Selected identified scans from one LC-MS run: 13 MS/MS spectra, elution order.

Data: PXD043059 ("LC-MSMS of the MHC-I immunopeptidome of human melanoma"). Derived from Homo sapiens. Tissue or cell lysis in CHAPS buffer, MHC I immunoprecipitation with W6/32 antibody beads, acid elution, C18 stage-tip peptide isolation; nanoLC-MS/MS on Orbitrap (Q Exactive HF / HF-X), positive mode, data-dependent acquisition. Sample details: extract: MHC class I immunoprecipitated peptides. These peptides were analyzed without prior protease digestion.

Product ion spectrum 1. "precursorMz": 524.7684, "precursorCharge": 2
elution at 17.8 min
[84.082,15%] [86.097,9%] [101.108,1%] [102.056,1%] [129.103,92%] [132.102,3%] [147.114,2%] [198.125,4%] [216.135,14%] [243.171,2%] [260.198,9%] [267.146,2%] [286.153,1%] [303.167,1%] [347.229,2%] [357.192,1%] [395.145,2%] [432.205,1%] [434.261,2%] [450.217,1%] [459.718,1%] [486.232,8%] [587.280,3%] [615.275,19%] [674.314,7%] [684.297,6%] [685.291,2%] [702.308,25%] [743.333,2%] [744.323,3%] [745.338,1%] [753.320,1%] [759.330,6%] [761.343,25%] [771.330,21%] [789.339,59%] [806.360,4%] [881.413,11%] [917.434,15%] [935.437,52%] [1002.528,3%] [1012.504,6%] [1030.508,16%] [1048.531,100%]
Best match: REAEESSKI, 99%
Elemental formula: C42H73N13O18 | Protein: Signal recognition particle receptor subunit alpha (SRPRA, P08240) | Protein positions: 122-130 | Order taken from the database: R1-E2
Interpreted peaks: precursor at 1048.531; b7 at 789.339; a7 at 761.343; b6 at 702.308; b7-H2O at 771.330; b5 at 615.275; b8 at 917.434; imm K-NH3 at 84.082; y2 at 260.198; imm L/I at 86.097; b4 at 486.232; a6 at 674.314; b6-H2O at 684.297; a5 at 587.280; y1 at 132.102; y4 at 434.261; y3 at 347.229; y2-NH3 at 243.171; b3 at 357.192; imm E at 102.056; imm K at 101.108; b8-H2O++ at 450.217; b2 at 286.153; internal SSK at 303.167

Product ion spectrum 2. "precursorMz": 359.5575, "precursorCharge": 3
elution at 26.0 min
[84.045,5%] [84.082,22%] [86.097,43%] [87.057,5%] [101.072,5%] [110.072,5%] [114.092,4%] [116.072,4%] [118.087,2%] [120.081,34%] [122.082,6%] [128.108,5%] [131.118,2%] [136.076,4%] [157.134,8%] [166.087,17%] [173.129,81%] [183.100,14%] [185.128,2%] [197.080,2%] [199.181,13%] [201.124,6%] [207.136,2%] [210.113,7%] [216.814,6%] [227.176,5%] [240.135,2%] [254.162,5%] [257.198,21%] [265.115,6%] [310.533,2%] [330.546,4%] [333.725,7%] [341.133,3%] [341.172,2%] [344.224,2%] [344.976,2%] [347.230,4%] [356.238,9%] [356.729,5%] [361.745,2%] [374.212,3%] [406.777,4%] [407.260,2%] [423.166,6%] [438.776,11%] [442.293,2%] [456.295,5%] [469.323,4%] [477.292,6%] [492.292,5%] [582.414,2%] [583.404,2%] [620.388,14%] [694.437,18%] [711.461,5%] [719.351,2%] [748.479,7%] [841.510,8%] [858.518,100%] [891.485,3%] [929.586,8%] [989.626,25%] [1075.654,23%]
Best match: SIQKKRVAF, 99%
Elemental formula: C49H85N15O12 | Protein: Chromatin assembly factor 1 subunit B (CHAF1B, Q13112) | Protein positions: 199-207 | Order taken from the database: R6-A8
Interpreted peaks: a2 at 173.129; imm L/I at 86.097; imm F at 120.081; y8 at 989.626; imm K-NH3 at 84.082; y1 at 166.087; y5 at 620.388; y7++ at 438.776; y6 at 748.479; b2 at 201.124; b8++ at 456.295; imm Q at 101.072; imm Q-NH3 at 84.045; y4 at 492.292; y8+++ at 330.546

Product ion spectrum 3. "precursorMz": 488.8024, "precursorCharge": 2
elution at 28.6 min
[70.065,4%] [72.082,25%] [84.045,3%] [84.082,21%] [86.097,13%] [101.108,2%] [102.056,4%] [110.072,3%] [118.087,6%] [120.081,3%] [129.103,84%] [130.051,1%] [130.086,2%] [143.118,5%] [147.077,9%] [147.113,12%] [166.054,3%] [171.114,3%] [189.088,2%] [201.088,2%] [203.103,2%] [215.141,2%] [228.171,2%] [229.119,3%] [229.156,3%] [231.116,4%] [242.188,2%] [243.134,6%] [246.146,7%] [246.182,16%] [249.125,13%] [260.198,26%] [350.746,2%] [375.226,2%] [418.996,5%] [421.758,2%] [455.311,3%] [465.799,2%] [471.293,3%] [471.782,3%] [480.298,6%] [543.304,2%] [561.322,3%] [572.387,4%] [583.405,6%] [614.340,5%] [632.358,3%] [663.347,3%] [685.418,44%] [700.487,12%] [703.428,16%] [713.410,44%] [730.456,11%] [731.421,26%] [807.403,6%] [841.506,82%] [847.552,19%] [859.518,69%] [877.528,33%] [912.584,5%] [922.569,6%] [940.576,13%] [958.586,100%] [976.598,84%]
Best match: EFKRAVKV, 99%
Elemental formula: C45H77N13O11 | Protein: Calcium uptake protein 2, mitochondrial (MICU2, Q8IYU8) | Protein positions: 349-356 | Order taken from the database: none
Interpreted peaks: precursor at 976.598; b7-H2O at 841.506; b7 at 859.518; b6-H2O at 713.410; b6 at 731.421; imm V at 72.082; imm K-NH3 at 84.082; y7 at 847.552; a6 at 703.428; y2 at 246.182; a2 at 249.125; y6 at 700.487; y1 at 118.087; b5-H2O at 614.340; y5 at 572.387; a1 at 102.056; imm E-H2O at 84.045; b5 at 632.358; y2-NH3 at 229.156; imm F at 120.081; b4 at 561.322; internal KRAV at 455.311; y2-H2O at 228.171; y6++ at 350.746; b4-H2O at 543.304; imm K at 101.108

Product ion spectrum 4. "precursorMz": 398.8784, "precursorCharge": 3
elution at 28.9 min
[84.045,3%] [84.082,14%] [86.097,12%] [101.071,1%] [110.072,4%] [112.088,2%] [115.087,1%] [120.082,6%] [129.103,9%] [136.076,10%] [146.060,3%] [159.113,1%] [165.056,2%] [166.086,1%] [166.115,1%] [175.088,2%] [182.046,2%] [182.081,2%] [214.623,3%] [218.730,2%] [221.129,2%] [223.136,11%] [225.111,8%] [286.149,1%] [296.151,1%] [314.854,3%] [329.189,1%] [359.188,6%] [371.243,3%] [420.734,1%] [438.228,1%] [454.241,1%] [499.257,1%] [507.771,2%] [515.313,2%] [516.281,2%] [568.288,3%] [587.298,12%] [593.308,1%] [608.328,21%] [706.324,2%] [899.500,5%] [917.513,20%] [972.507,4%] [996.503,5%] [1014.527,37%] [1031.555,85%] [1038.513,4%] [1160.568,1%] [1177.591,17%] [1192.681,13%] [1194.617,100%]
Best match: RMALDRRNY, 99%
Elemental formula: C49H83N19O14S | Protein: Splicing factor 3B subunit 1 (SF3B1, O75533) | Protein positions: 822-830 | Order taken from the database: L4-D5
Interpreted peaks: precursor at 1194.617; y4 at 608.328; imm L/I at 86.097; b5 at 587.298; imm Y at 136.076; b3 at 359.188; b7 at 899.500; y8 at 1038.513; y1 at 182.081; imm R-NH3 at 112.088; y5-NH3 at 706.324; y4-NH3++ at 296.151; y7++ at 454.241

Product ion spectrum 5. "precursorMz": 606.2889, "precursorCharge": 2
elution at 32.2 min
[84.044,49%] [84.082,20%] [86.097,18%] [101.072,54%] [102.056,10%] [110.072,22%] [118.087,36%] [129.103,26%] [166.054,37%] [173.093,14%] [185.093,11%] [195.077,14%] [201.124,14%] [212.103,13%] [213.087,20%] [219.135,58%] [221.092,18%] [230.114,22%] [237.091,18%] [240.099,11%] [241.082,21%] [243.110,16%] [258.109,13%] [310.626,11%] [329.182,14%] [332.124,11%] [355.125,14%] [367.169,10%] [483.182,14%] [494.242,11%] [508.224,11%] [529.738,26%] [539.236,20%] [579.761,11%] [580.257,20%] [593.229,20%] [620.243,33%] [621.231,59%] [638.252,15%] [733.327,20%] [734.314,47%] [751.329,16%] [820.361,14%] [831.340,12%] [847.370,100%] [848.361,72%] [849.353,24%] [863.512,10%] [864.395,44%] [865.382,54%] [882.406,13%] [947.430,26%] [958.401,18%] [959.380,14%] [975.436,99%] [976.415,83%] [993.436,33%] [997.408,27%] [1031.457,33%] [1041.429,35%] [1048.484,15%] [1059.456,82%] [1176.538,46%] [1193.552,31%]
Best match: QENEHLNQTV, 99%
Elemental formula: C49H78N16O20 | Protein: Girdin (CCDC88A, Q3V6T2) | Protein positions: 558-567 | Order taken from the database: Q1-E2, N3-H5
Interpreted peaks: b7-H2O at 847.370; b8-H2O at 975.436; b8-NH3 at 976.415; b7-NH3 at 848.361; b5-NH3 at 621.231; y2 at 219.135; a1 at 101.072; b7 at 865.382; imm E-H2O at 84.044; b6-NH3 at 734.314; y1 at 118.087; b8 at 993.436; b5-H2O at 620.243; imm H at 110.072; a2 at 230.114; b2-NH3 at 241.082; b9-NH3++ at 539.236; b6-H2O at 733.327; imm L/I at 86.097; internal NQ at 243.110; b6 at 751.329; b5 at 638.252; b3-NH3 at 355.125; y2-H2O at 201.124; y3-H2O at 329.182; b4-H2O at 483.182; b2 at 258.109; b5-H2O++ at 310.626; b2-H2O at 240.099; b6-H2O++ at 367.169; imm E at 102.056

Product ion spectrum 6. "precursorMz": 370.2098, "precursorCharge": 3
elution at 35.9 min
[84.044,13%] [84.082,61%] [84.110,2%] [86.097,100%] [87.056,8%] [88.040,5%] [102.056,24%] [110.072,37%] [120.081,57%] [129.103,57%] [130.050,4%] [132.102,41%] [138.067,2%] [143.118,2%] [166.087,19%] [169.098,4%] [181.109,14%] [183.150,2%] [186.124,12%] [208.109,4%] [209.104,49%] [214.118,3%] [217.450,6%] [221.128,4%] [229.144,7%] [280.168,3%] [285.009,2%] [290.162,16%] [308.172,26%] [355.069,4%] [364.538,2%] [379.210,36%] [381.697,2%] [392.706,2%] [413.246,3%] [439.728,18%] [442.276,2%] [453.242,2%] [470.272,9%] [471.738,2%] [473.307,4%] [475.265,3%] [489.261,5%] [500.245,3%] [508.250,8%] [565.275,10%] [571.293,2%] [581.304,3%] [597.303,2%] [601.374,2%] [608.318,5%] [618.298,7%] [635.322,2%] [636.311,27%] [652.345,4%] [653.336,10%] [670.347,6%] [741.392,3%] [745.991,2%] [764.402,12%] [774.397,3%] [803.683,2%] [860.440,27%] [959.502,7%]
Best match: HAVAEGAKNVL, 99%
Elemental formula: C48H81N15O15 | Protein: Serine/threonine-protein kinase N1 (PKN1, Q16512) | Protein positions: 226-236 | Order taken from the database: H1-A2
Interpreted peaks: imm L/I at 86.097; imm K-NH3 at 84.082; b2 at 209.104; y1 at 132.102; imm H at 110.072; b4 at 379.210; b7 at 636.311; b9-H2O at 860.440; b3 at 308.172; imm E at 102.056; b9++ at 439.728; b3-H2O at 290.162; a2 at 181.109; imm E-H2O at 84.044; b8 at 764.402; internal NV-CO at 186.124; b6 at 565.275; b5 at 508.250; imm N at 87.056; b10-H2O at 959.502; b7-H2O at 618.298; a7 at 608.318; b10++ at 489.261; y4 at 473.307; internal NV at 214.118; y6 at 601.374; precursor-NH3+++ at 364.538

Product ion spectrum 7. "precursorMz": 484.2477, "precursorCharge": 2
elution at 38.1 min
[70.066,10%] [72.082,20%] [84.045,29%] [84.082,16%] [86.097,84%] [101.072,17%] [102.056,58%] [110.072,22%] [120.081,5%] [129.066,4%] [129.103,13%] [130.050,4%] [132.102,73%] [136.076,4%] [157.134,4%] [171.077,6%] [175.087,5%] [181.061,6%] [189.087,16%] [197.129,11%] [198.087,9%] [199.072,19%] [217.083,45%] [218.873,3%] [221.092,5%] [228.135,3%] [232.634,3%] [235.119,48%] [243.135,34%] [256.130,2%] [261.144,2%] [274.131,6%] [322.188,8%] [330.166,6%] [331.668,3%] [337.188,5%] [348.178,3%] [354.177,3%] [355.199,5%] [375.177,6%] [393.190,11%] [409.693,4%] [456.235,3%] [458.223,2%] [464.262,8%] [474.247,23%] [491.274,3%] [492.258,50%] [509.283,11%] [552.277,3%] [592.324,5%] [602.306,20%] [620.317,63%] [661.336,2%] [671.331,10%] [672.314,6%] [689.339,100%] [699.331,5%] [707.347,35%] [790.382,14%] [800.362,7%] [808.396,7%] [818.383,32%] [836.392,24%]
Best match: HPGTVQSEL, 99%
Elemental formula: C41H66N12O15 | Protein: Retinol dehydrogenase 11 (RDH11, Q8TC12) | Protein positions: 231-239 | Order taken from the database: H1-P2, G3-T4
Interpreted peaks: b7-H2O at 689.339; imm L/I at 86.097; y1 at 132.102; b6 at 620.317; imm E at 102.056; b5 at 492.258; b2 at 235.119; internal SE at 217.083; b7 at 707.347; y2-H2O at 243.135; b8-H2O at 818.383; imm E-H2O at 84.045; b8 at 836.392; b5-H2O at 474.247; imm H at 110.072; b6-H2O at 602.306; imm V at 72.082; internal SE-H2O at 199.072; imm Q at 101.072; internal SE-CO at 189.087; b4 at 393.190; imm P at 70.066; a5 at 464.262; a8 at 808.396; b4-H2O at 375.177; b3-H2O at 274.131; y3-H2O at 330.166; internal PGTV at 355.199; a6 at 592.324; b8-H2O++ at 409.693; b7++ at 354.177; internal VQ at 228.135; y3 at 348.178; y2 at 261.144; y4-H2O at 458.223; internal PGT at 256.130

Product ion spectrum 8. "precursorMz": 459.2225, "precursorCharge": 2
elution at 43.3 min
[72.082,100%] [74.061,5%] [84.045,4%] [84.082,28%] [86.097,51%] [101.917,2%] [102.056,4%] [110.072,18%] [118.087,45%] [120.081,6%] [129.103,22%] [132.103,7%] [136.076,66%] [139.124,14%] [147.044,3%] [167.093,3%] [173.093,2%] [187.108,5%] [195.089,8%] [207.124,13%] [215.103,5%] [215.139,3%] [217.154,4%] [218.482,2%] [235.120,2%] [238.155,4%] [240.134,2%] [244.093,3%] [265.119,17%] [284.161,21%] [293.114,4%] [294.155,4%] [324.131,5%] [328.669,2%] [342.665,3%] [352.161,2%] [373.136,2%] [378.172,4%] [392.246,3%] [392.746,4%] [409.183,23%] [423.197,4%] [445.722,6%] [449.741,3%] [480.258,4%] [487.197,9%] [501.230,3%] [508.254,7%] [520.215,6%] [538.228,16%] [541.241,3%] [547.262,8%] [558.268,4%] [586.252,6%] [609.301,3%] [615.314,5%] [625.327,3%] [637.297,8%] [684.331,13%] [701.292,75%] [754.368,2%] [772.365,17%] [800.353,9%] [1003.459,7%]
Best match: YEGHVDVV, 99%
Elemental formula: C41H60N10O14 | Protein: Ankyrin repeat domain-containing protein 50 (ANKRD50, Q9ULJ7) | Protein positions: 757-764 | Order taken from the database: G3-H4
Interpreted peaks: imm V at 72.082; b6 at 701.292; imm Y at 136.076; y1 at 118.087; internal GHVD at 409.183; imm H at 110.072; a7 at 772.365; a2 at 265.119; b4 at 487.197; b7 at 800.353; internal GH at 195.089; b5 at 586.252; internal VD-CO at 187.108; internal VD at 215.103; internal EGH at 324.131; internal GHV at 294.155; b2 at 293.114; imm E at 102.056; a5 at 558.268; y2 at 217.154; internal EGHV at 423.197; imm E-H2O at 84.045; internal GH-CO at 167.093; y6 at 625.327; y7 at 754.368; internal HVD at 352.161

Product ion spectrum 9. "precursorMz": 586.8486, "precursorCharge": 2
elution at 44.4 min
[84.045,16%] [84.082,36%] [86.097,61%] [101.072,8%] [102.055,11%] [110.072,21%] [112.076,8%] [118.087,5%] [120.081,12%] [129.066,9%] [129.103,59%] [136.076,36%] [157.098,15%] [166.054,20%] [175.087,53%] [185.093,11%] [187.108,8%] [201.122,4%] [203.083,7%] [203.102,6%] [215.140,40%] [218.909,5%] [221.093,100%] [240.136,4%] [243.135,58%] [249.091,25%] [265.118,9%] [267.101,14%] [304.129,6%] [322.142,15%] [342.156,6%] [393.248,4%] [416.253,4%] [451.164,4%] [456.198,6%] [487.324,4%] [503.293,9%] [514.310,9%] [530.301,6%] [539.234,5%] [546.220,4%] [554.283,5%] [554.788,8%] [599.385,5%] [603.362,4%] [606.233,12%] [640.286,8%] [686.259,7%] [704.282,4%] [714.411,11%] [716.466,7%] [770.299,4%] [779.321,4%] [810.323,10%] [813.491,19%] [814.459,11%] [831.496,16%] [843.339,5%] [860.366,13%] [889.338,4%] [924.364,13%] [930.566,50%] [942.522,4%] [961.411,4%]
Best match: LEVDTKKQIV, 99%
Elemental formula: C52H93N13O17 | Protein: Delta(24)-sterol reductase (DHCR24, Q15392) | Protein positions: 122-131 | Order taken from the database: T5-K6
Interpreted peaks: imm L/I at 86.097; b2 at 243.135; y8 at 930.566; a2 at 215.140; imm K-NH3 at 84.082; y7-H2O at 813.491; imm E-H2O at 84.045; y7 at 831.496; b7 at 814.459; imm E at 102.055; imm Q at 101.072; y6 at 716.466; y9++ at 530.301; y1 at 118.087; y7++ at 416.253; y4 at 487.324; b8 at 942.522

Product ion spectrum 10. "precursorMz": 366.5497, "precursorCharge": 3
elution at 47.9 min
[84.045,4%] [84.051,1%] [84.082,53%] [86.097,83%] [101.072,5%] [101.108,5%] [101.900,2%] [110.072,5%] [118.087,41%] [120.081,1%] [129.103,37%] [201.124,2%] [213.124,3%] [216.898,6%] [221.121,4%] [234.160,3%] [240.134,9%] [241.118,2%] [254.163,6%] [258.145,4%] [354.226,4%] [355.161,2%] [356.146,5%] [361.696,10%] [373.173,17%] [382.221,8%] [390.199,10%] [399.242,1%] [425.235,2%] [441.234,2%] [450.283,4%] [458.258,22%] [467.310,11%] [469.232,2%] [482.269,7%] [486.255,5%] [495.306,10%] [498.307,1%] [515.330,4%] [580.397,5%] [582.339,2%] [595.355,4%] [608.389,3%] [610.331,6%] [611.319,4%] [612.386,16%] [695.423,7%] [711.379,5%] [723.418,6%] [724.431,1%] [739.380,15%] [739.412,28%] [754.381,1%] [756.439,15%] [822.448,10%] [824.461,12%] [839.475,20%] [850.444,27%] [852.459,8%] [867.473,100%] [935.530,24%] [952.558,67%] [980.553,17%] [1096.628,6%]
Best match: KEDIPRQLV, 99%
Elemental formula: C48H84N14O15 | Protein: Translocating chain-associated membrane protein 1 (TRAM1, Q15629) | Protein positions: 190-198 | Order taken from the database: K1-E2
Interpreted peaks: b7 at 867.473; imm L/I at 86.097; a8 at 952.558; imm K-NH3 at 84.082; y1 at 118.087; b6 at 739.412; b7-NH3 at 850.444; a7 at 839.475; b3 at 373.173; b8 at 980.553; y5 at 612.386; internal IPRQ at 495.306; b6-NH3++ at 361.696; b2-H2O at 240.134; internal PRQ at 382.221; b8-NH3++ at 482.269; internal PR at 254.163; imm Q at 101.072; a1 at 101.108; b3-NH3 at 356.146; b4 at 486.255; y4 at 515.330; y5-NH3 at 595.355; imm E-H2O at 84.045; b2 at 258.145; b4-NH3 at 469.232; b2-NH3 at 241.118; b3-H2O at 355.161; b7-H2O++ at 425.235; y4-NH3 at 498.307

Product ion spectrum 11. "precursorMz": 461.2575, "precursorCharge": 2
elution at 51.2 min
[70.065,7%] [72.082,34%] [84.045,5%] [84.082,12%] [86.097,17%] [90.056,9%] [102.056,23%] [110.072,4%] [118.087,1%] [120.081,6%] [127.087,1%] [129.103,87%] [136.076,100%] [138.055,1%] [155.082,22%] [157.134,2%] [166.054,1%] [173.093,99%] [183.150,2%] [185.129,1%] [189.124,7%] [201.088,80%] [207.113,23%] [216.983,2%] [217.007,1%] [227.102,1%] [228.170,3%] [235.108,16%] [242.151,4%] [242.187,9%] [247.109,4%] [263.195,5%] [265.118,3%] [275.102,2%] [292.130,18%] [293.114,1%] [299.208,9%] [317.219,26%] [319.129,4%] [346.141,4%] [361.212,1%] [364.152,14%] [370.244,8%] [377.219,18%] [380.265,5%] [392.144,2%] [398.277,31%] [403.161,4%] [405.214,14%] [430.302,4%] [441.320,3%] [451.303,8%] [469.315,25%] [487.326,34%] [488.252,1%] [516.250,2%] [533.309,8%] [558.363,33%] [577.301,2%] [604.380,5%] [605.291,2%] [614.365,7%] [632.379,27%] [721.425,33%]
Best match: AEYAGLKVA, 99%
Elemental formula: C42H68N10O13 | Protein: Roundabout homolog 1 (ROBO1, Q9Y6N7) | Protein positions: 1411-1419 | Order taken from the database: A1-E2
Interpreted peaks: imm Y at 136.076; a2 at 173.093; b2 at 201.088; y5 at 487.326; imm V at 72.082; y6 at 558.363; y7 at 721.425; internal GLKV at 398.277; y3 at 317.219; imm E at 102.056; internal YA-CO at 207.113; internal YAG at 292.130; imm L/I at 86.097; internal YA at 235.108; internal YAGL at 405.214; b3 at 364.152; imm K-NH3 at 84.082; y1 at 90.056; y3-H2O at 299.208; internal LK at 242.187; internal AGLK at 370.244; y2 at 189.124; imm E-H2O at 84.045; b3-H2O at 346.141; y4 at 430.302; internal AGL at 242.151; internal EY-CO at 265.118; internal KV at 228.170; b6 at 605.291; internal EY-H2O at 275.102; a6 at 577.301; internal EY at 293.114

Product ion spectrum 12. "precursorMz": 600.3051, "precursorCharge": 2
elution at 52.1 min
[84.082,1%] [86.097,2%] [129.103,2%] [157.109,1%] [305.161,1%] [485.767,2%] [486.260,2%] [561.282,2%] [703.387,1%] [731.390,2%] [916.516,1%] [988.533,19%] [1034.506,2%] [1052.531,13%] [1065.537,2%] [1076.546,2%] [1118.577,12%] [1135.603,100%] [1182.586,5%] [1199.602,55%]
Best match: RQFEGLM[Oxidation]RF, 90%
Elemental formula: C53H82N16O14S | Protein: Two pore channel protein 1 (TPCN1, Q9ULQ1) | Protein positions: 361-369 | Order taken from the database: R1-E4, G5-L6, M7-R8
Interpreted peaks: precursor at 1199.602; b6 at 731.390; b4 at 561.282; imm L/I at 86.097; b8 at 1034.506; a6 at 703.387; y2-NH3 at 305.161

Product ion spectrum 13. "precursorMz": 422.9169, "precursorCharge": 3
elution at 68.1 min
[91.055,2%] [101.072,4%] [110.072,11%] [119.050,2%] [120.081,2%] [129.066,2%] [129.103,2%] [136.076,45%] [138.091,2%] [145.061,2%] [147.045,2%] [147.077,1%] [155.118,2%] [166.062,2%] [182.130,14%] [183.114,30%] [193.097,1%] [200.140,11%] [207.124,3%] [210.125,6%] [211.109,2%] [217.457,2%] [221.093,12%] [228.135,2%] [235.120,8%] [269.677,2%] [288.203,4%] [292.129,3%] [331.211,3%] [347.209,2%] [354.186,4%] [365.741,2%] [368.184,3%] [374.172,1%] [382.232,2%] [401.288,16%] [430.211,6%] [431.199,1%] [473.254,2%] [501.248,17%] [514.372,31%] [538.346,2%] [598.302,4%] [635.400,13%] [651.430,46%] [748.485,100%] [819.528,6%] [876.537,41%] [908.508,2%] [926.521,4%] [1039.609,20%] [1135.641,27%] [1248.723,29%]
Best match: QVYGAPHLLRL, 99%
Elemental formula: C59H95N17O14 | Order taken from the database: Q1-V2
Interpreted peaks: y6 at 748.485; y5 at 651.430; imm Y at 136.076; y8 at 876.537; y4 at 514.372; b10 at 1135.641; y9 at 1039.609; b5-H2O at 501.248; y3 at 401.288; internal YG at 221.093; a2 at 200.140; imm H at 110.072; internal PH at 235.120; b4-H2O at 430.211; b2-H2O at 210.125; y7 at 819.528; b6-H2O at 598.302; a1 at 101.072; y2 at 288.203; b7-H2O++ at 368.184; internal PH-CO at 207.124; internal YGA at 292.129; b2-NH3 at 211.109; y9+++ at 347.209; internal GA at 129.066; b2 at 228.135; internal YG-CO at 193.097; b4-NH3 at 431.199; b3-NH3 at 374.172